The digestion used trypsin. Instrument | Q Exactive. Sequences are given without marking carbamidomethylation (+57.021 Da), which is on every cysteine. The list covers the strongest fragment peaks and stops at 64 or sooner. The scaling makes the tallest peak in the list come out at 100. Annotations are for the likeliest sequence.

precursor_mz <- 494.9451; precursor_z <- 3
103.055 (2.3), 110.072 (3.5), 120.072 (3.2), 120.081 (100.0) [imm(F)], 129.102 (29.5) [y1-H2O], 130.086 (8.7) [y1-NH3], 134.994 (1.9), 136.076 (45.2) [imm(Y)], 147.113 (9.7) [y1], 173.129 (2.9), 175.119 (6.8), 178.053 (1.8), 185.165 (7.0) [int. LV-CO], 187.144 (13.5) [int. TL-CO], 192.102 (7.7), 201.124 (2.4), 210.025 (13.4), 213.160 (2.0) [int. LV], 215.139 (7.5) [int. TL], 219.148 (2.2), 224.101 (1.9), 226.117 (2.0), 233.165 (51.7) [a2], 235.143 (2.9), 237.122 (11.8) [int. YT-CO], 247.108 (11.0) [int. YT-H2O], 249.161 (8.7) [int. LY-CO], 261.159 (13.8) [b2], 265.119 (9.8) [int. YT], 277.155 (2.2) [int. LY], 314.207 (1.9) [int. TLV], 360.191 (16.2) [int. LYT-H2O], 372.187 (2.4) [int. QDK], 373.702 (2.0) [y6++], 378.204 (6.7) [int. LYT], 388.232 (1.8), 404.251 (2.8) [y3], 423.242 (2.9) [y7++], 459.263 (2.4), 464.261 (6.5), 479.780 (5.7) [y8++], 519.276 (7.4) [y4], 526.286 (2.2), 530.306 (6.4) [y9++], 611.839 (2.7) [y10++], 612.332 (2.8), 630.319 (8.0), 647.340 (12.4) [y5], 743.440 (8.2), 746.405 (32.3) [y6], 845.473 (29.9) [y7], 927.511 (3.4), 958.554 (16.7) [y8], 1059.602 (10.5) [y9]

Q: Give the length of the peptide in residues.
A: 12 amino acid residues.

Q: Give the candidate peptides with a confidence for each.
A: FLYTLVVQDKEK, probability 99%